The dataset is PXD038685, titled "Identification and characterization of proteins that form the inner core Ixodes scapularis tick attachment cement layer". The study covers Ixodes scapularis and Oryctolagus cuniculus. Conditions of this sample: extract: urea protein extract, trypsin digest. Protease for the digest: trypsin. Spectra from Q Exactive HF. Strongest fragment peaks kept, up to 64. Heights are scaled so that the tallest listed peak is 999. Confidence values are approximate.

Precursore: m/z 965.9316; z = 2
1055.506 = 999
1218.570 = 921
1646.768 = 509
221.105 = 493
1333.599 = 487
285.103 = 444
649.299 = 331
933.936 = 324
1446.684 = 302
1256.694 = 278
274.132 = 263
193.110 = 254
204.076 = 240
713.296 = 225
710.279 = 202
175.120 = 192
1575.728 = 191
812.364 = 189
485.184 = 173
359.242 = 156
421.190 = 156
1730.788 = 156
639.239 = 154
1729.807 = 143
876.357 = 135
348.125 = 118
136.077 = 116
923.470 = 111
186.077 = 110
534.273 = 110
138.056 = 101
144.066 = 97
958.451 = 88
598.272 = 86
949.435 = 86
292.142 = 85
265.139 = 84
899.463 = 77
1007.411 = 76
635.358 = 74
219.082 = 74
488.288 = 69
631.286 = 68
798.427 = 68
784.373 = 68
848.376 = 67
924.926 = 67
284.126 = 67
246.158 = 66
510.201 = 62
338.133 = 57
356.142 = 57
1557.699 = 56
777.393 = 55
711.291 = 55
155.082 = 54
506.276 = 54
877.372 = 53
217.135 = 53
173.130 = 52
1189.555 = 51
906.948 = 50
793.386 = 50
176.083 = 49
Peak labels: 175.120 -> y1 +R, 246.158 -> y2 +A, 359.242 -> y3 +I, 488.288 -> y4 +E, 635.358 -> y5 +F, 798.427 -> y6 +Y, 958.451 -> y7 +C[Carbamidomethyl], 1055.506 -> y8 +P, 1218.570 -> y9 +Y, 1333.599 -> y10 +D, 1446.684 -> y11 +L, 1575.728 -> y12 +E, 1646.768 -> y13 +A, 285.103 -> b2 +HM[Oxidation], 356.142 -> b3 +A, 485.184 -> b4 +E, 598.272 -> b5 +L, 713.296 -> b6 +D, 876.357 -> b7 +Y, 1729.807 -> y14-CH4SO, 221.105 -> b2-CH4SO, 292.142 -> b3-CH4SO, 338.133 -> b3-H2O, 534.273 -> b5-CH4SO, 649.299 -> b6-CH4SO, 812.364 -> b7-CH4SO, 933.936 -> precursor-CH4SO 2+, 219.082 -> M[Oxidation]A internal, 348.125 -> M[Oxidation]AE internal, 136.077 -> immonium Y
Likeliest peptide: HM[Oxidation]AELDYPC[Carbamidomethyl]YFEIAR (0.98)
PTMs: oxidation on M2 and carbamidomethylation on C9
Chemical formula: C86H123N21O26S2
Error: +5.0 ppm
Bond coverage: 13 of 14
Measured neutral mass: 1929.849 Da